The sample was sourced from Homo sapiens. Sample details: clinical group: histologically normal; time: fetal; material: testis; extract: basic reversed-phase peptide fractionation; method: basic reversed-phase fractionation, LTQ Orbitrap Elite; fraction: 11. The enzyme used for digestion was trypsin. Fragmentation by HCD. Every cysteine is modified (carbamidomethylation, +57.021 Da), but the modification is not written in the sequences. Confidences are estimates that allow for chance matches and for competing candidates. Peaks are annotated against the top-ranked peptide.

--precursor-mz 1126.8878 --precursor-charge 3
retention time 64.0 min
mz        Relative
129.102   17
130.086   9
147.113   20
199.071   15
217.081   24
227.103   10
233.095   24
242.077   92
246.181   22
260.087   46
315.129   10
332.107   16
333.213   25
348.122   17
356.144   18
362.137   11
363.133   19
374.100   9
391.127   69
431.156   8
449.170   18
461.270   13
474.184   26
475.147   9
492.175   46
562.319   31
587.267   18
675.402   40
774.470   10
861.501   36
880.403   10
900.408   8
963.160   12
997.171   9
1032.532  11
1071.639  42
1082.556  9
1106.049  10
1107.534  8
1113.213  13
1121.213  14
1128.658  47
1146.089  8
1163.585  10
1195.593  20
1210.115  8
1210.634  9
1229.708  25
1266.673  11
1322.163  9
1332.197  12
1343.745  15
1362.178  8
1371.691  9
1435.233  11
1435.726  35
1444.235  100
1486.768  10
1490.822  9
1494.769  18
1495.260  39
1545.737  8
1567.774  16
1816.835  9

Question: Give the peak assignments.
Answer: y1-H2O+ = 129.102, y1-NH3+ = 130.086, y1+ = 147.113, int PE = 227.103, int MT = 233.095, b2-H2O+ = 242.077, y2+ = 246.181, b2+ = 260.087, y3+ = 333.213, int PEE = 356.144, int EMT = 362.137, a3+ = 363.133, b3+ = 391.127, y4+ = 461.270, b4+ = 492.175, y5+ = 562.319, y6+ = 675.402, y7+ = 774.470, y8+ = 861.501, y10+ = 1071.639, prec-NH3+++ = 1121.213, y11+ = 1128.658, y20++ = 1146.089, y21++ = 1210.115, y12+ = 1229.708, y22++ = 1266.673, y13+ = 1343.745, y25-H2O++ = 1435.233, y25-NH3++ = 1435.726, y25++ = 1444.235, y14+ = 1490.822, y26++ = 1494.769, y26++ M+1 = 1495.260

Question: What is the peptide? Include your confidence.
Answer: (carb)-SEMTPEELQKREEEEFNTGPLSVLTQSVK
Reliability: 0.99

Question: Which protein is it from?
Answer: Small nuclear ribonucleoprotein Sm D2 (SNRPD2, P62316), residues 9 to 37.

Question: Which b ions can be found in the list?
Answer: b2, b3 and b4.

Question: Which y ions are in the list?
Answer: y1, y2, y3, y4, y5, y6, y7, y8, y10, y11, y12, y13, y14, y20, y21, y22, y25 and y26.

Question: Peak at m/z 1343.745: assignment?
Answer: Peak m/z 1343.745 -> y13+: the last 13 residues (NTGPLSVLTQSVK), charge 1+.